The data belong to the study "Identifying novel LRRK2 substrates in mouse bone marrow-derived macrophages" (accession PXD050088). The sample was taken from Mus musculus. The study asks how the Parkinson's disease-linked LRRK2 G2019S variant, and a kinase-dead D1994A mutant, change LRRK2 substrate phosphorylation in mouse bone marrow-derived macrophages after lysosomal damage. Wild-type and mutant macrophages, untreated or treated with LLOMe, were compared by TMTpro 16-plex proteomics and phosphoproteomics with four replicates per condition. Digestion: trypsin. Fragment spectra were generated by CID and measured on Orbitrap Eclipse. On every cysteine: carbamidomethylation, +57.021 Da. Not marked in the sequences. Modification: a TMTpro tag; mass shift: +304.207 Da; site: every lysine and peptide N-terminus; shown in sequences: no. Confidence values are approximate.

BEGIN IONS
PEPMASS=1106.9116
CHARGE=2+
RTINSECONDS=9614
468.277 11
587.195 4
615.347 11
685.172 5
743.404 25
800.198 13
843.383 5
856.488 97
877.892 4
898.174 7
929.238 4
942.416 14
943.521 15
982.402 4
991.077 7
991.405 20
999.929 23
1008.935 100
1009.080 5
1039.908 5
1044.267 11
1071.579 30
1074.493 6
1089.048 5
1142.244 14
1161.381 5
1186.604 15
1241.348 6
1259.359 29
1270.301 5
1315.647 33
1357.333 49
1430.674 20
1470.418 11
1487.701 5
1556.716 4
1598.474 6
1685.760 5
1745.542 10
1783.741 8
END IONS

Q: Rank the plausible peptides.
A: YFQISQDEDGS[Phospho]ES[Phospho]ED
How sure: 99%

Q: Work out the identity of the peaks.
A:
mz,ion
468.277,b1
615.347,b2
685.172,y6-H3PO4
743.404,b3
800.198,y7-H3PO4
856.488,b4
898.174,y7
929.238,y8-H3PO4
943.521,b5
1044.267,y9-H3PO4
1071.579,b6
1142.244,y9
1186.604,b7
1259.359,y11-H3PO4
1270.301,y10
1315.647,b8
1357.333,y11
1430.674,b9
1470.418,y12
1487.701,b10
1556.716,b11-H3PO4
1598.474,y13
1685.760,b12-H3PO4
1745.542,y14
1783.741,b12

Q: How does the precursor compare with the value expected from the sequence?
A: Theoretical m/z = 1106.9120, thus error = -0.4 ppm.

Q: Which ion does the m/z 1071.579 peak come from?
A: The annotation at m/z 1071.579 is b6, which stands for the first 6 residues (YFQISQ), charge 1+.

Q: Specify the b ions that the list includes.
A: b1, b2, b3, b4, b5, b6, b7, b8, b9, b10 and b12.